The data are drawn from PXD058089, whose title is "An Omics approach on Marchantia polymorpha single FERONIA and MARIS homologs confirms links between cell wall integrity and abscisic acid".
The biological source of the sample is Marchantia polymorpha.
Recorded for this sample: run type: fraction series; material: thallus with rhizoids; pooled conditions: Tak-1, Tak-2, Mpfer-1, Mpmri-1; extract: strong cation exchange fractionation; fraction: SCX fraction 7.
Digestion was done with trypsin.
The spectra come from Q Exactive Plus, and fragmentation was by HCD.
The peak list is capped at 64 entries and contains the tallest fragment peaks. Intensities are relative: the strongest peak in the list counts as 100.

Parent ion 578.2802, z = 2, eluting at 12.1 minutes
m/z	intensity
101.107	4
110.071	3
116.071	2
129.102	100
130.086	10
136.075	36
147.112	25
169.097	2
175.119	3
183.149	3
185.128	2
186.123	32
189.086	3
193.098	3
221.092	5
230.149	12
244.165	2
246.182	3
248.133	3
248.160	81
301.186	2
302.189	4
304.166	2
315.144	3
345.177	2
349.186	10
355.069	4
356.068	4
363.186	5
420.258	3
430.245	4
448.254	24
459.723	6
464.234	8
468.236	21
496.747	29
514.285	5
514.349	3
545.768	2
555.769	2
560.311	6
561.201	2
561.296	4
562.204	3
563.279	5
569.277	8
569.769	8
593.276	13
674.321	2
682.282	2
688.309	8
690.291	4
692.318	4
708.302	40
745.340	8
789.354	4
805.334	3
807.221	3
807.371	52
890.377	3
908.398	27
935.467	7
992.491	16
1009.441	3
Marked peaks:
- imm K, 101.107
- y1-H2O, 129.102
- y1-NH3, 130.086
- imm Y, 136.075
- y1, 147.112
- int(GK), 186.123
- a2, 193.098
- b2, 221.092
- y2-H2O, 230.149
- y2, 248.160
- y3-H2O, 345.177
- b3, 349.186
- y3, 363.186
- a4, 420.258
- b4-H2O, 430.245
- b4, 448.254
- y8-NH3^2+, 459.723
- y4, 464.234
- y8^2+, 468.236
- y9^2+, 496.747
- b5, 563.279
- precursor-H2O^2+, 569.277
- precursor-NH3^2+, 569.769
- y5, 593.276
- y6-H2O, 690.291
- b6, 692.318
- y6, 708.302
- y7-H2O, 789.354
- y7, 807.371
- b8, 908.398
- y8, 935.467
- y9, 992.491
- b9, 1009.441
Sequence: YGKVDETDTK
Confidence in the match: confident
Mods: none
Monoisotopic mass: 1154.5455 Da
Precursor mass error: +0.3 ppm
Matched intensity: 86%
Backbone bonds with an ion: 9 of 9
Source protein: Uncharacterized protein (AXG93_209s1050, A0A176VHA8)
Residues: 388-397
Taxon: Marchantia polymorpha
Order not shown by the fragments: none